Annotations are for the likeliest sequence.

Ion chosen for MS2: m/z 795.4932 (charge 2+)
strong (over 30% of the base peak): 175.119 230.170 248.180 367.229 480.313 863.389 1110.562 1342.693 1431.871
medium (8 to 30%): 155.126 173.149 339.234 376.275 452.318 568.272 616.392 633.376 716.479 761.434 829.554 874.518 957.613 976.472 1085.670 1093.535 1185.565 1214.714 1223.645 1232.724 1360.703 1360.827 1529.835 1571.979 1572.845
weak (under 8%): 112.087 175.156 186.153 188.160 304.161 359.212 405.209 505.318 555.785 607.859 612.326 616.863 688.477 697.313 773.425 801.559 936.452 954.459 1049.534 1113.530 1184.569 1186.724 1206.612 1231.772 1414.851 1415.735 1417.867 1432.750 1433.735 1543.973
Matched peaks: y1 +K(+229.16) = 376.275, y2 +E = 505.318, y3 +Q = 633.376, y4 +Q = 761.434, y5 +L = 874.518, y6 +K(+229.16) = 1231.772, y6(2+) = 616.392, b1 +(+229.16)-E = 359.212, b3 +K(+229.16)L = 829.554, b4 +Q = 957.613, b5 +Q = 1085.670, b6 +E = 1214.714, b6(2+) = 607.859, a2 = 688.477, a3 = 801.559, a6 = 1186.724, whole tag = 230.170
Assignment: (+229.16)-EK(+229.16)LQQEK(+229.16)
Certainty: 99%
Mods: a TMT 6/10/11-plex tag on the N-terminus, a TMT 6/10/11-plex tag on K2 and a TMT 6/10/11-plex tag on K7
Molecular formula: C62[13C]12H127N14[15N]3O20
Calculated monoisotopic mass: 1588.9757 Da
Matched intensity: 25%
Cleavages seen: 6 of 6
Protein's organism: Staphylococcus aureus
Measured neutral mass: 1588.972 Da
Order taken from the database: none

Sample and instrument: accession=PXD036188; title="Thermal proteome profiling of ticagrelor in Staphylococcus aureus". Origin (species): Staphylococcus aureus. Sample conditions: tmt mix: ticagrelor doses and temperatures (2D thermal proteome profiling). The peptides result from digestion with trypsin. The data come from Q Exactive.